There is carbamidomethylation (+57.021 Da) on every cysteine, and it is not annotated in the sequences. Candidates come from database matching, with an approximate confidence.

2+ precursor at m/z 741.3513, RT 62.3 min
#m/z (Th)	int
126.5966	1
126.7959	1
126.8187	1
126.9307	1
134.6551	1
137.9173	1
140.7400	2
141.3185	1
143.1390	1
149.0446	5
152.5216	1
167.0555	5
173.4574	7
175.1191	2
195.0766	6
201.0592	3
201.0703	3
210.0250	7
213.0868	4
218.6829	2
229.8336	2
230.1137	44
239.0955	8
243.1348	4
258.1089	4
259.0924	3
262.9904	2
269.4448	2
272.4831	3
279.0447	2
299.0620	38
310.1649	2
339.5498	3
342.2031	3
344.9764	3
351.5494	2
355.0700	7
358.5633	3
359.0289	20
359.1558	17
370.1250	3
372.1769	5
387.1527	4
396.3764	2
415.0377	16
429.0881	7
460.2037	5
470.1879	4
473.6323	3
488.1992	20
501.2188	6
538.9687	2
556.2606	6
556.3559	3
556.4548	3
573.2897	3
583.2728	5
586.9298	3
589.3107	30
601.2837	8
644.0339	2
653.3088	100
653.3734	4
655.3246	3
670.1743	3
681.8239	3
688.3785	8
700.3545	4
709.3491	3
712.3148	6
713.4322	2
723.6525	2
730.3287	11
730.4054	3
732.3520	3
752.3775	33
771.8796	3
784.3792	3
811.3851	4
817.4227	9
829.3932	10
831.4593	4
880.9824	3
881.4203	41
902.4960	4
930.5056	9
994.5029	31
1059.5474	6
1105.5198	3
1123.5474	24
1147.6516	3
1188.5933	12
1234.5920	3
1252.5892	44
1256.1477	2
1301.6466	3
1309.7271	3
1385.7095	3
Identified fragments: 175.1191 y1, 556.2606 y4, 653.3088 y5, 752.3775 y6, 881.4203 y7, 994.5029 y8, 1123.5474 y9, 1252.5892 y10, 230.1137 b2, 359.1558 b3, 488.1992 b4, 601.2837 b5, 730.3287 b6, 829.3932 b7, 589.3107 y5-CH4SO, 688.3785 y6-CH4SO, 817.4227 y7-CH4SO, 930.5056 y8-CH4SO, 1059.5474 y9-CH4SO, 1188.5933 y10-CH4SO, 681.8239 y11-H2O 2+, 213.0868 b2-NH3, 470.1879 b4-H2O, 583.2728 b5-H2O, 712.3148 b6-H2O, 811.3851 b7-H2O, 460.2037 a4, 573.2897 a5, 709.3491 precursor-CH4SO 2+, 732.3520 precursor-H2O 2+, 243.1348 internal-EL, 258.1089 internal-QE, 259.0924 internal-EE, 342.2031 internal-LEV, 372.1769 internal-EEL, 387.1527 internal-QEE, 501.2188 internal-EELE
Proposed sequence: TQEELEVPSFM[Oxidation]R
Posterior probability: 99%
Modifications: oxidation on M11 | Molecular formula: C63H100N16O23S | Protein match: Cell division protein FtsZ (ftsZ, A0A916KM83) | Residues: 340-351 | Organism: Dehalococcoides mccartyi | Neutral mass: 1480.688 Da | Residues the ladder does not order: T1-Q2, S9-M11

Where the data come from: Source organism: Dehalococcoides mccartyi CBDB1. The sample: strain: CBDB1; material: cells; medium: carbonate-buffered synthetic medium with acetate, hydrogen and 1,2,3-trichlorobenzene. Proteolysis: trypsin.